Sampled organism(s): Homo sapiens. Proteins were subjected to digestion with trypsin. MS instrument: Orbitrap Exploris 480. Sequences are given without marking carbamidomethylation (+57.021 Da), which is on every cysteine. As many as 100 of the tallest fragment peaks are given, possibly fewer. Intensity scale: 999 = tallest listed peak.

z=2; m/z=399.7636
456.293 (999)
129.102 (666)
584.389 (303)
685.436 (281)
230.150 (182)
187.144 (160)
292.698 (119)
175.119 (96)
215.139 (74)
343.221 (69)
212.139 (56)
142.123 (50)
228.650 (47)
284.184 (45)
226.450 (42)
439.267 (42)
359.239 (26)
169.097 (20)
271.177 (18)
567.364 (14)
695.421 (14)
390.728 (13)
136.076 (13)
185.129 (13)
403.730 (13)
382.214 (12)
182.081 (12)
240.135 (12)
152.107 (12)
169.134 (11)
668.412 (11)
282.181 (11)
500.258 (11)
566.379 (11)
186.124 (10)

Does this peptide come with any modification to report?
Nope.

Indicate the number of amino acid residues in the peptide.
Length: 7 residues.

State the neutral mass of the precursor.
797.513 Da, from (m/z − 1.00728) × 2.

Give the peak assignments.
| m/z | ion |
|---|---|
| 175.119 | y(1) |
| 359.239 | y(3) |
| 456.293 | y(4) |
| 228.650 | y(4)++ |
| 584.389 | y(5) |
| 292.698 | y(5)++ |
| 685.436 | y(6) |
| 343.221 | y(6)++ |
| 215.139 | b(2) |
| 271.177 | y(2)-NH3 |
| 439.267 | y(4)-NH3 |
| 567.364 | y(5)-NH3 |
| 284.184 | y(5)-NH3++ |
| 668.412 | y(6)-NH3 |
| 187.144 | a(2) |
| 169.097 | PA internal |
| 185.129 | AI internal |
| 212.139 | TK-H2O internal |
| 230.150 | TK internal |
| 282.181 | PAI internal |

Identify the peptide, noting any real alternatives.
ITKPAIR
Confidence: secure
Close rivals: none in contention

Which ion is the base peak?
You are looking at y(4) at m/z 456.293, which corresponds to the last 4 residues (PAIR), charge 1+.

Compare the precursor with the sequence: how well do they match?
Expected m/z 399.7634; deviation +0.4 ppm.

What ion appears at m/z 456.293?
The ion y(4) accounts for m/z 456.293: the last 4 residues (PAIR), charge 1+.